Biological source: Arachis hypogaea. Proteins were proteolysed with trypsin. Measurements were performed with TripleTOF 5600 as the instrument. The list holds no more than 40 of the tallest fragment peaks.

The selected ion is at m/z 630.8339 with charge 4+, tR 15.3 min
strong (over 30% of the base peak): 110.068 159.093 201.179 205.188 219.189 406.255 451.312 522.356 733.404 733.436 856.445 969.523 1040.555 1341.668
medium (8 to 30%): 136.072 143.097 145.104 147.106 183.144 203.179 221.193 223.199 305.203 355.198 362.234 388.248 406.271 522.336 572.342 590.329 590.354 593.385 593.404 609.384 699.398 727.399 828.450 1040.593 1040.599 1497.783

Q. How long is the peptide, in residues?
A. Number of residues: 19.

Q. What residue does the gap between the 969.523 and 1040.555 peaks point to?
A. The residue mass of alanine (A) is 71.037, which matches the gap of 71.032.

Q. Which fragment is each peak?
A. 451.31 [y1 +K(itraq8)], 522.36 [y2 +A], 593.39 [y3 +A], 590.33 [y10^2], 406.26 [b1 +(itraq8)-T], 590.35 [b3 +PS], 727.40 [b4 +H], 856.45 [b5 +E], 969.52 [b6 +L], 1040.56 [b7 +A], 1341.67 [b9 +WD], 1497.78 [b11 +VG], 572.34 [b3-H2O], 355.20 [b4-H2O^2], 828.45 [a5], 110.07 [immonium H], 159.09 [immonium W]

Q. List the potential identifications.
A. (itraq8)-TPSHELAWDVGTGSGQAAK(itraq8)
Confidence: 99%

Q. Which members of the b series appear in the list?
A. b1, b3, b4, b5, b6, b7, b9 and b11.

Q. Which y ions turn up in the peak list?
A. y1, y2, y3 and y10.

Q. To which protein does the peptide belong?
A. Methyltransferase type 11 domain-containing protein (Ahy_A06g026880, A0A445CM06), residues 31 to 49; it is shared, with other genes numbering 1.